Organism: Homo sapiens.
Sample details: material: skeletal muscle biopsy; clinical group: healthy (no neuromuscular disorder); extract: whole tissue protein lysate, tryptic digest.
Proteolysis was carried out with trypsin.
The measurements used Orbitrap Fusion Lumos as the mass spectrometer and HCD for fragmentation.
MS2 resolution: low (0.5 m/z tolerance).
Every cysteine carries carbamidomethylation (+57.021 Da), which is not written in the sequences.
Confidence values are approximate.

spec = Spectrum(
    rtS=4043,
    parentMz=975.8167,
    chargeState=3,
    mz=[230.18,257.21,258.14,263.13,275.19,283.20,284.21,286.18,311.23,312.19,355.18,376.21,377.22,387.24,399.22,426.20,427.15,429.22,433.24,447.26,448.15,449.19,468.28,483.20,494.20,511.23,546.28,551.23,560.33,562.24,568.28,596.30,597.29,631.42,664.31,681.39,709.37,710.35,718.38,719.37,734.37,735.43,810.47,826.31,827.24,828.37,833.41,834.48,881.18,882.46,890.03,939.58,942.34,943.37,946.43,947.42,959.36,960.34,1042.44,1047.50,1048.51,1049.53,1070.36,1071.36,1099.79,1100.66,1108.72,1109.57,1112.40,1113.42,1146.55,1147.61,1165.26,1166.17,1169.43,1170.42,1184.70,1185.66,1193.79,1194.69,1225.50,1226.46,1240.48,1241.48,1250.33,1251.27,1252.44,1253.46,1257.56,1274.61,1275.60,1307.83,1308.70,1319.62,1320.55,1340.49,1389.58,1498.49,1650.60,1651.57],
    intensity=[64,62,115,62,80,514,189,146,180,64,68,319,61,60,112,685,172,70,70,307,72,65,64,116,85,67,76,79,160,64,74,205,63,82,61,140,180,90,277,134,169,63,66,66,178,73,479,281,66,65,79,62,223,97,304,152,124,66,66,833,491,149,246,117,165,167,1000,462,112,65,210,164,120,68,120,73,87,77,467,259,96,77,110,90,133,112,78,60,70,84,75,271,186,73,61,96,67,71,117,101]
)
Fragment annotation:
m/z 275.19: y2
m/z 376.21: y3
m/z 447.26: y4
m/z 560.33: y5
m/z 631.42: y6
m/z 718.38: y7
m/z 833.41: y8
m/z 946.43: y9
m/z 1047.50: y10
m/z 1146.55: y11
m/z 1274.61: y12
m/z 1108.72: y20++
m/z 1165.26: y21++
m/z 1193.79: y22++
m/z 1250.33: y23++
m/z 1307.83: y24++
m/z 311.23: b2
m/z 426.20: b3
m/z 596.30: b5
m/z 709.37: b6
m/z 1319.62: b11
m/z 1650.60: b14
m/z 890.03: b15++
m/z 939.58: b16++
m/z 257.21: y2-H2O
m/z 258.14: y2-NH3
m/z 429.22: y4-H2O
m/z 1257.56: y12-NH3
m/z 1184.70: y22-H2O++
m/z 283.20: a2
m/z 511.23: a4
m/z 568.28: a5
m/z 681.39: a6
m/z 377.22: y3 iso1
m/z 427.15: b3 iso1
m/z 448.15: y4 iso1
m/z 597.29: b5 iso1
m/z 710.35: b6 iso1
m/z 719.37: y7 iso1
m/z 834.48: y8 iso1
m/z 947.42: y9 iso1
m/z 1048.51: y10 iso1
m/z 1275.60: y12 iso1
m/z 1320.55: b11 iso1
m/z 1651.57: b14 iso1
ID: YFDLGLPNRDQTDDQVTIDSALATQK with an M+1 precursor (confidence 0.90)
Modified residues: none
Bonds covered: 17 of 25
Stretches of unproven order: Y1-F2, P7-Q11, T12-D14, Q25-K26